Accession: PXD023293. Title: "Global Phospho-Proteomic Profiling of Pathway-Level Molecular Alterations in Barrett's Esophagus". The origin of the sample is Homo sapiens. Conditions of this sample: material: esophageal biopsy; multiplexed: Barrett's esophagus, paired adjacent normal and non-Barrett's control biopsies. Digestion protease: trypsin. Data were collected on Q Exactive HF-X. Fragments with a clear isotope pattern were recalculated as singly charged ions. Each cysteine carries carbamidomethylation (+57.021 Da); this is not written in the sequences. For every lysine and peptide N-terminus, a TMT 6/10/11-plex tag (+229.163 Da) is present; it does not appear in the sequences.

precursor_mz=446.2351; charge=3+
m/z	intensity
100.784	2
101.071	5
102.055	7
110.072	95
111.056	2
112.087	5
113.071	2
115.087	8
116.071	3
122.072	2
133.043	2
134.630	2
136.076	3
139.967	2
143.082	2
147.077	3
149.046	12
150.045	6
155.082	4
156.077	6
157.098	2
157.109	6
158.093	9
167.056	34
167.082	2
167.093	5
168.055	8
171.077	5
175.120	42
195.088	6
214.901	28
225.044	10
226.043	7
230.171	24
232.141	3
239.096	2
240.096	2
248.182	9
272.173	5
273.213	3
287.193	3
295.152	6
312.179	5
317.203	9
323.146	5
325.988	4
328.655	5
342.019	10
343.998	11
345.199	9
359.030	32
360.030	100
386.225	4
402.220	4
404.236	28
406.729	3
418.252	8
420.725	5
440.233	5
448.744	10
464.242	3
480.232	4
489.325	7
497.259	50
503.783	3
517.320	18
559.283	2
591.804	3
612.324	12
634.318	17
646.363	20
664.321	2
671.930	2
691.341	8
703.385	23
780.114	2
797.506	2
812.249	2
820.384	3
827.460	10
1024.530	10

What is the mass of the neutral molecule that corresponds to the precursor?
1335.683 Da, i.e. (m/z − 1.00728) × 3.

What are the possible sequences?
SSLEGHGQHR
Posterior probability: 99%

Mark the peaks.
175.120: y1; 312.179: y2; 440.233: y3; 497.259: y4; 634.318: y5; 691.341: y6; 820.384: y7; 317.203: b1; 404.236: b2; 517.320: b3; 646.363: b4; 703.385: b5; 420.725: b6(2+); 157.109: y1-H2O; 158.093: y1-NH3; 295.152: y2-NH3; 480.232: y4-NH3; 386.225: b2-H2O; 489.325: a3; 167.093: internal GH-CO; 195.088: internal GH; 323.146: internal HGQ; 101.071: immonium Q; 102.055: immonium E; 110.072: immonium H; 112.087: immonium R-NH3; 230.171: intact tag